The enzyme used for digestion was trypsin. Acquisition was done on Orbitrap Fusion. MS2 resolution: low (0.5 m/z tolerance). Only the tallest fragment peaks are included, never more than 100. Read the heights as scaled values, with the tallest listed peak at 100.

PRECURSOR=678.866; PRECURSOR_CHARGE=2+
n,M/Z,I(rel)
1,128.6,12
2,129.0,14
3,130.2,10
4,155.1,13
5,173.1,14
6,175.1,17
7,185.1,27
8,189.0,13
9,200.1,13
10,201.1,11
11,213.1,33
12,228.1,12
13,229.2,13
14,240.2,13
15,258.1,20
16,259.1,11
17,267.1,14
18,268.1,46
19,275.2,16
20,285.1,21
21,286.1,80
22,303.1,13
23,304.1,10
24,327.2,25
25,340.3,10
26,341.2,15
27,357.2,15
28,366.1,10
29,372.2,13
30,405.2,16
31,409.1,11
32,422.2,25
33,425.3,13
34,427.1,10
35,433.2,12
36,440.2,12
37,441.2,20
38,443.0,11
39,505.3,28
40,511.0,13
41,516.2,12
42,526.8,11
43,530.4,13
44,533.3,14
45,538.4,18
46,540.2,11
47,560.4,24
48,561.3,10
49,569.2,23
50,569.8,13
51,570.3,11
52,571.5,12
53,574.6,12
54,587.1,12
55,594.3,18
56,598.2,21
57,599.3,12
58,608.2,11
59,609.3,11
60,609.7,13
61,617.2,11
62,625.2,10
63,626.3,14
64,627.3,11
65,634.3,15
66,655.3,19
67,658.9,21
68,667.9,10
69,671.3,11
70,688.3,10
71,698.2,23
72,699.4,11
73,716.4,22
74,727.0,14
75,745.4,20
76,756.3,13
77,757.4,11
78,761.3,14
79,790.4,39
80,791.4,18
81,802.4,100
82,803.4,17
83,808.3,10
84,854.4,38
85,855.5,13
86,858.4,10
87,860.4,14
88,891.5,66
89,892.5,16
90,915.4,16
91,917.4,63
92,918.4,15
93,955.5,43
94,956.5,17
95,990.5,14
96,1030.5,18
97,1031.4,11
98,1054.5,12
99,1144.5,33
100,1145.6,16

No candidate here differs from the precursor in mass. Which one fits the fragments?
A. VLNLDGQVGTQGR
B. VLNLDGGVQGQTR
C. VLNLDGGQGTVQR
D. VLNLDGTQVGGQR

C
For the b and y ions, the match counts are 11 for A, 11 for B, 16 for C and 12 for D.

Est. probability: 0.99
Identified fragments: 175.1 [y1], 185.1 [a2], 213.1 [b2], 286.1 [y2-NH3], 303.1 [y2], 327.2 [b3], 422.2 [b4-H2O], 538.4 [b5-NH3], 560.4 [y5], 561.3 [y5+i], 594.3 [b6-H2O], 745.4 [y7], 802.4 [y8], 803.4 [y8+i], 854.4 [b9], 855.5 [b9+i], 917.4 [y9], 918.4 [y9+i], 955.5 [b10], 956.5 [b10+i], 1030.5 [y10], 1031.4 [y10+i], 1054.5 [b11], 1144.5 [y11], 1145.6 [y11+i]